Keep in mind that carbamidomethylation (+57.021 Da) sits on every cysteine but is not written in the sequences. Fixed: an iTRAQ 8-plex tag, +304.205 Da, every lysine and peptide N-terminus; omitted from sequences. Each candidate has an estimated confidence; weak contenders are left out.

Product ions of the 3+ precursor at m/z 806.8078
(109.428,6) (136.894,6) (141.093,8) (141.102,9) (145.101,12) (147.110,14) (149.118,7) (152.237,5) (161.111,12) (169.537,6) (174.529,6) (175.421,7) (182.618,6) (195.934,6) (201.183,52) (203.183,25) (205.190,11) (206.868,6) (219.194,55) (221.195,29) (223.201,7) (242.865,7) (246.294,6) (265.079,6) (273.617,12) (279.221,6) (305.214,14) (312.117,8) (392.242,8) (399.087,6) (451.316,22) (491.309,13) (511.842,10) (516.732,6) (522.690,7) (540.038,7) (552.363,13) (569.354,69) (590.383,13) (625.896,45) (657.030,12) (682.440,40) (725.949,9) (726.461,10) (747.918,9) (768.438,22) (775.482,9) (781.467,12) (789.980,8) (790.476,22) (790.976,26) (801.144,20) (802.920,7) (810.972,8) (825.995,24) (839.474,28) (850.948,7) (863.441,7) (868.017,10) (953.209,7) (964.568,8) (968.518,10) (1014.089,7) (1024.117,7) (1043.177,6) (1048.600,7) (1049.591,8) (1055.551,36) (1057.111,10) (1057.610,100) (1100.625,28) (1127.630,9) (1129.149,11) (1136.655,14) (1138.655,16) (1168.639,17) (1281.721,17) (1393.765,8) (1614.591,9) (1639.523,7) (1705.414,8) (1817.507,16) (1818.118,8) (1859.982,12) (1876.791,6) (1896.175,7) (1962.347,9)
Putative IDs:
#1 SVVKDLISEASETK | confident, 99%
Molecular formula: C85[13C]21H184N25[15N]3O34; Calculated monoisotopic mass: 2417.4145 Da; Precursor error: -5.4 ppm; Bond coverage: 12 of 13; Measured neutral mass: 2417.402 Da; Residues the ladder does not order: S11-E12
Assigned peaks:
569.354: b5^2
625.896: b6^2
682.440: b7^2
1055.551: y7
839.474: y5
790.976: b9^2 iso1
825.995: b10^2
790.476: b9^2
768.438: y4
451.316: y1
1281.721: y9
1168.639: y8
305.214: intact tag
552.363: y2
491.309: b2
590.383: b3
781.467: b9-18^2
726.461: b8^2 iso1
968.518: y6
511.842: b4^2
725.949: b8^2
392.242: b1
964.568: y12^2
1014.089: y13^2

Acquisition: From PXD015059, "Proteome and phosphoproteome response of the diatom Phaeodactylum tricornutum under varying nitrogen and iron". Sample organism: Phaeodactylum tricornutum. Experimental condition: material: cells; fraction: fraction 3. Data acquired on LTQ Orbitrap Velos.